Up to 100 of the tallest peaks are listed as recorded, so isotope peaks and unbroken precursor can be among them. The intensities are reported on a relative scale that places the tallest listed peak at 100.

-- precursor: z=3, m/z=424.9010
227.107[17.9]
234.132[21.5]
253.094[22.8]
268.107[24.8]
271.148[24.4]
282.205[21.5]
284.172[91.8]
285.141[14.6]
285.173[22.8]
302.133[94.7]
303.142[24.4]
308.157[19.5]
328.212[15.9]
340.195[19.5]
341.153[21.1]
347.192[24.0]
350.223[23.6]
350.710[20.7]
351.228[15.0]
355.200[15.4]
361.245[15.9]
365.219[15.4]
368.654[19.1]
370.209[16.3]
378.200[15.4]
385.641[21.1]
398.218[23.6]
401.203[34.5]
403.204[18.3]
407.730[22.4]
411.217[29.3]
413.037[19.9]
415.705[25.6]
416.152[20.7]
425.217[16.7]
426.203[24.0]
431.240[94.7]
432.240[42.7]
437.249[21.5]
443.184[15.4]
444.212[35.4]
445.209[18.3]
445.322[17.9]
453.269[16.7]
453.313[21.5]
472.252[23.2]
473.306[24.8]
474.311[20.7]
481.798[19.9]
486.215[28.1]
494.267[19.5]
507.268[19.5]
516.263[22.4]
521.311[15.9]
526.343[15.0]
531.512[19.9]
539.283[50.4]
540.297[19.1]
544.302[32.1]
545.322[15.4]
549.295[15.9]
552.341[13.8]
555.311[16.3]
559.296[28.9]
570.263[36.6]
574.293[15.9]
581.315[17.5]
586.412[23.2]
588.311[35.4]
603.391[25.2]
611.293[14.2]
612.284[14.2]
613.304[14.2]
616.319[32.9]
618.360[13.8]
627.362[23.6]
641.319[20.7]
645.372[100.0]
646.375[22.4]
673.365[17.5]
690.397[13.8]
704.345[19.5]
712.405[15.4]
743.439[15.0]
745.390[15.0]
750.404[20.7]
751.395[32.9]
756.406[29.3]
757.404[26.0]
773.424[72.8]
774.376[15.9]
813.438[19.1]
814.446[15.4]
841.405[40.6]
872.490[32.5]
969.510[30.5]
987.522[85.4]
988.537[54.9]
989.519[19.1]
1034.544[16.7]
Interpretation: VSVDVQTIFHK
ID confidence: 99%
Alternative assignments: -
Modifications: none; Monoisotopic mass: 1271.6874 Da; Explained intensity: 35%; Cleavages seen: 6 of 10; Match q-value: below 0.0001; Precursor neutral mass: 1271.681 Da; Order taken from the database: V1-V3, T7-I8, H10-K11
Assigned peaks: 284.172 y2 | 285.173 y2+i | 302.133 int. SVD | 398.218 int. IFH | 401.203 b4 | 431.240 y3 | 432.240 y3+i | 444.212 int. DVQT | 494.267 y8^2 | 611.293 b6-NH3 | 627.362 y5-H2O | 645.372 y5 | 646.375 y5+i | 756.406 y6-NH3 | 757.404 y6-NH3+i | 773.424 y6 | 872.490 y7 | 969.510 y8-H2O | 987.522 y8 | 989.519 b9

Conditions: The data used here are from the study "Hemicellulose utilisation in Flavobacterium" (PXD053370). Material from Flavobacterium sp. F52 was analysed. Sample conditions: material: whole cells; medium: minimal A medium with glucose. Proteins were subjected to digestion with trypsin. The mass spectrometer was Orbitrap Fusion.